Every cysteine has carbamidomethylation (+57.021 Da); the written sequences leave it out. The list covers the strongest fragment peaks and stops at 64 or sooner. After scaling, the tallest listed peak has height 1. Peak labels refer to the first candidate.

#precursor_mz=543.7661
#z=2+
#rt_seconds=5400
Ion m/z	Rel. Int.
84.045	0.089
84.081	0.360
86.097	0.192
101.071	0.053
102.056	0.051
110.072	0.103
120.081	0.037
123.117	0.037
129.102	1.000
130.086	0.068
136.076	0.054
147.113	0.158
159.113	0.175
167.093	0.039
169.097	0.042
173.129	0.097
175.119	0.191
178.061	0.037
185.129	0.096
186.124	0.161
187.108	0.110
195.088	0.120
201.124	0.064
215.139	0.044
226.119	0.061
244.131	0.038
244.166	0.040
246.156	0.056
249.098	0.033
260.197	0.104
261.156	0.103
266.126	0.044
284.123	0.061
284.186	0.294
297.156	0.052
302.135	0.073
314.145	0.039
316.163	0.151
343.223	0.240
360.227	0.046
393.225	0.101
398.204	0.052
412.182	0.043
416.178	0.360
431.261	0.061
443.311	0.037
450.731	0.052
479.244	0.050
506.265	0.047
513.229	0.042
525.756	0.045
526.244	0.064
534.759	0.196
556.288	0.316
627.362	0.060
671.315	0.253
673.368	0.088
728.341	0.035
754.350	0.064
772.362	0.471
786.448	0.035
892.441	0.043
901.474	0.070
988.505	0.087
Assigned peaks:
mz,ion
175.119,y1
246.156,y2
393.225,y3
556.288,y4
671.315,y5
772.362,y6
450.731,y7^2
479.244,y8^2
266.126,b5^2
754.350,y6-18
297.156,b3-18
398.204,b4-18
513.229,b5-18
412.182,b7-18^2
102.056,a1
534.759,precursor-18^2
84.045,Imm-E-18
84.081,Imm-K-17
120.081,Imm-F
136.076,Imm-Y
Best hit: EGKTDYFAR
How sure: confident, 99%
Modified residues: none
Theoretical neutral mass: 1085.5142 Da
Explained intensity: 34%
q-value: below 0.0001
Residues whose order the peaks leave open: none
Probably mixed in: VSDLNQAVNK (2+), giving y1 147.113, b2 187.108, y2 261.156, b3 302.135, y3 360.227, y4 431.261, y6 673.368, y7 786.448, y8 901.474, y9 988.505

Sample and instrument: Sample from Danio rerio. Sample details: material: whole brain homogenate. The protease here was trypsin. Instrument used: Q Exactive.